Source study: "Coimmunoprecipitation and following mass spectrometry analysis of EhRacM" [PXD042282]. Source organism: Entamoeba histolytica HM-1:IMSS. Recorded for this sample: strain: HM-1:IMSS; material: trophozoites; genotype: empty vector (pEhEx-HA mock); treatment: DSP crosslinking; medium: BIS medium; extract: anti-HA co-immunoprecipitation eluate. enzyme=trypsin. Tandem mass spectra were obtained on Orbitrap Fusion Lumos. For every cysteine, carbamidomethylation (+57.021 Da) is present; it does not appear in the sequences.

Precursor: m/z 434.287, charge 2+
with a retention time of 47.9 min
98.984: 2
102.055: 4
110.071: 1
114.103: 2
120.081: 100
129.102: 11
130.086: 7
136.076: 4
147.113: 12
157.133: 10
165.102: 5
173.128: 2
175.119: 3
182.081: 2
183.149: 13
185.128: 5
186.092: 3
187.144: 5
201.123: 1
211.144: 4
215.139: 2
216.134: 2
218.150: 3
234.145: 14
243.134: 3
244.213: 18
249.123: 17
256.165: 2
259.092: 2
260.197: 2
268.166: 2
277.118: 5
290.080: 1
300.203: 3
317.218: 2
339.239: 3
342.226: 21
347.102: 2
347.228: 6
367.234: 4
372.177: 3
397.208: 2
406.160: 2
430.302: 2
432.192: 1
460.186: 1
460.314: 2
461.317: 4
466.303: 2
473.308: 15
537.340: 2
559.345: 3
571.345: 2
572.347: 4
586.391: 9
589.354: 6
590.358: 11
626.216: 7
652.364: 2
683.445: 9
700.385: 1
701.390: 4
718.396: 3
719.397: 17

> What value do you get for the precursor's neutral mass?
(m/z − 1.00728) × 2 = 866.559 Da.

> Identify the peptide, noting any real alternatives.
LAPIGVVAK, very strong

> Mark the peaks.
y7++ at 342.226 | y5 at 473.308 | y1 at 147.113 | y1-H2O at 129.102 | a2 at 157.133 | y7 at 683.445 | y6 at 586.391 | y1-NH3 at 130.086 | b2 at 185.128 | int PIGV at 367.234 | y2 at 218.150 | int PIGVV at 466.303 | y3 at 317.218 | int PIG at 268.166 | int GVV at 256.165 | int PIGVVA at 537.340 | y2-NH3 at 201.123
Probably co-isolated: FEELLSK (2+), giving y2 at 234.145 | b2 at 277.118 | y3 at 347.228 | b3 at 406.160 | y4 at 460.314 | y5 at 589.354 | y6 at 718.396